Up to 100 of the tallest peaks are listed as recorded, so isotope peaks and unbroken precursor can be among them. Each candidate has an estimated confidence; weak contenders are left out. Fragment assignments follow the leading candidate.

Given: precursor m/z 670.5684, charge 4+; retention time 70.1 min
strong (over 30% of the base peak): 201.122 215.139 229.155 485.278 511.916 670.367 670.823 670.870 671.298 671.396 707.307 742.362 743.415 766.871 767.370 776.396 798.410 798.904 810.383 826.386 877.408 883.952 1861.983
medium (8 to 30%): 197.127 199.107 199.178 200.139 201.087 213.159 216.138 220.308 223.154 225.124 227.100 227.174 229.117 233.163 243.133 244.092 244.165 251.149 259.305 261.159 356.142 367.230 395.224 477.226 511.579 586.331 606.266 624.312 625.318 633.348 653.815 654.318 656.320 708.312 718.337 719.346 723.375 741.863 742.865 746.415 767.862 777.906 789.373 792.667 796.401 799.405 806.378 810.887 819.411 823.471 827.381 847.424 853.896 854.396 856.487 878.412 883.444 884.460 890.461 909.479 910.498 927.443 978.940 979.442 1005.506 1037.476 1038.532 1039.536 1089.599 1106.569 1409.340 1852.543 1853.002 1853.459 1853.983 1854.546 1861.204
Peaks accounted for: 477.226 is y4+ | 606.266 is y5+ +E | 707.307 is y6+ +T | 806.378 is y7+ +V | 877.408 is y8+ +A | 1005.506 is y9+ +K | 1106.569 is y10+ +T | 653.815 is y12++ +EA | 718.337 is y13++ +E | 766.871 is y14++ +P | 511.579 is y14+++ | 810.383 is y15++ +S | 853.896 is y16++ +S | 927.443 is y17++ +F | 978.940 is y18++ +C | 216.138 is b2+ +SK | 624.312 is b6+ | 723.375 is b7+ +V | 826.386 is b8+ +C | 1037.476 is b20++ | 199.107 is b2-NH3+ | 356.142 is PEE internal | 656.320 is PEEATK internal | 511.916 is y14+++ isotope | 625.318 is b6+ isotope | 654.318 is y12++ isotope | 708.312 is y6+ isotope | 767.370 is y14++ isotope | 810.887 is y15++ isotope | 854.396 is y16++ isotope | 878.412 is y8+ isotope | 979.442 is y18++ isotope
Proposed peptide: SKGFGFVCFSSPEEATKAVTEMNGR
Confidence in the match: 99%
Theoretical neutral mass: 2678.2469 Da
Precursor error: -0.9 ppm
Bonds covered: 16 of 24
Measured neutral mass: 2678.244 Da
Residues the ladder does not order: S1-K2, G3-F6, E14-A15, M22-R25

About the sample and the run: The sample was obtained from Homo sapiens. Recorded for this sample: strain: HEK293; material: cell lysate; extract: GFP-Trap affinity pull-down. Digested with trypsin. Acquisition: HCD on Q Exactive HF-X.